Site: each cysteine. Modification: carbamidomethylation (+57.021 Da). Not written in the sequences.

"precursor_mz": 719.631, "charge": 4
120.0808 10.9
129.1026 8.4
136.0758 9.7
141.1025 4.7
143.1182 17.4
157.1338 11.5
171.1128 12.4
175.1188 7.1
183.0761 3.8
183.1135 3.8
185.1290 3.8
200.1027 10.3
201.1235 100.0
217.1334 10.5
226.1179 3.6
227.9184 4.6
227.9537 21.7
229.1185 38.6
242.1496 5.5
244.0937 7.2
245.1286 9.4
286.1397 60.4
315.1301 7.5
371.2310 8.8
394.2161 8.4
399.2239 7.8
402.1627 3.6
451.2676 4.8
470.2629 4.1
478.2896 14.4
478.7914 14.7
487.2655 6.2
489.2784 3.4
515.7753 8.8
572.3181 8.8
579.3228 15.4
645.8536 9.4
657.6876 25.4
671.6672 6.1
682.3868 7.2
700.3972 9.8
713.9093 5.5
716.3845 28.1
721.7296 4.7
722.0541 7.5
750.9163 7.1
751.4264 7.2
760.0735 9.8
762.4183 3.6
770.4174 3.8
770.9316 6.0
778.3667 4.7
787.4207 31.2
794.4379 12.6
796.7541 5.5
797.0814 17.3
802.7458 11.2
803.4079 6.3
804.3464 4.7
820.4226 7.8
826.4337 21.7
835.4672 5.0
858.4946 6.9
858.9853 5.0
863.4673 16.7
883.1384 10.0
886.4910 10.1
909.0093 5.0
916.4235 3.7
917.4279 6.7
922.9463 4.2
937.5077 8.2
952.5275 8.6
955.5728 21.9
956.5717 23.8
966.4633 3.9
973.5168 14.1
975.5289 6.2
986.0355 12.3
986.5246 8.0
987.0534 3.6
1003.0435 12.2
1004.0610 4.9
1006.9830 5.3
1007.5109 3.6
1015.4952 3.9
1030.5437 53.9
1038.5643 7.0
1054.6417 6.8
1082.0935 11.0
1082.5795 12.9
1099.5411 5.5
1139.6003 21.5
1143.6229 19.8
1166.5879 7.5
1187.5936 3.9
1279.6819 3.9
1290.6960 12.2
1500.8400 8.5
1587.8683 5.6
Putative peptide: DLGLAQDSATSTKSPIFLGSVAHQIYR
Estimated confidence: 99%
Close rivals: nothing close
Mods: none
Formula: C127H203N35O41
Theoretical neutral mass: 2874.4876 Da
Bond coverage: 23 of 26
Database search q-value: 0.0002
Neutral mass: 2874.495 Da
Order taken from the database: D1-L2, P15-I16, I25-Y26
Interpreted peaks: y1 = 175.1188 | y3 = 451.2676 | y4 = 579.3228 | y5 = 716.3845 | y6 = 787.4207 | y6++ = 394.2161 | y7 = 886.4910 | y8 = 973.5168 | y8++ = 487.2655 | y9 = 1030.5437 | y9++ = 515.7753 | y10 = 1143.6229 | y10++ = 572.3181 | y11 = 1290.6960 | y11++ = 645.8536 | y13 = 1500.8400 | y13++ = 750.9163 | y14 = 1587.8683 | y14++ = 794.4379 | y15++ = 858.4946 | y16++ = 909.0093 | y17++ = 952.5275 | y18++ = 1003.0435 | y19++ = 1038.5643 | y20++ = 1082.0935 | y20+++ = 721.7296 | y21++ = 1139.6003 | y21+++ = 760.0735 | y22+++ = 802.7458 | y23+++ = 826.4337 | y25+++ = 883.1384 | b2 = 229.1185 | b3 = 286.1397 | b4 = 399.2239 | b5 = 470.2629 | a2 = 201.1235 | a4 = 371.2310 | int. LG-CO = 143.1182 | int. LA-CO = 157.1338 | int. LG = 171.1128 | int. LA = 185.1290 | int. AQ = 200.1027 | int. QI = 242.1496 | int. QD = 244.0937 | int. AQD = 315.1301 | int. AQDS = 402.1627 | imm. F = 120.0808 | imm. Y = 136.0758

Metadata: Species listed for the study: Mus musculus and Heterocephalus glaber. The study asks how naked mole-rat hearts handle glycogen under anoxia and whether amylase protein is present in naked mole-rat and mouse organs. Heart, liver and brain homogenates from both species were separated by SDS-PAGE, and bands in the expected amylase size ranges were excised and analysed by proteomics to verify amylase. Experimental condition: extract: in-gel tryptic digest. Proteins were cut into peptides with trypsin. Precursors were fragmented using HCD; instrument: Orbitrap Exploris 480.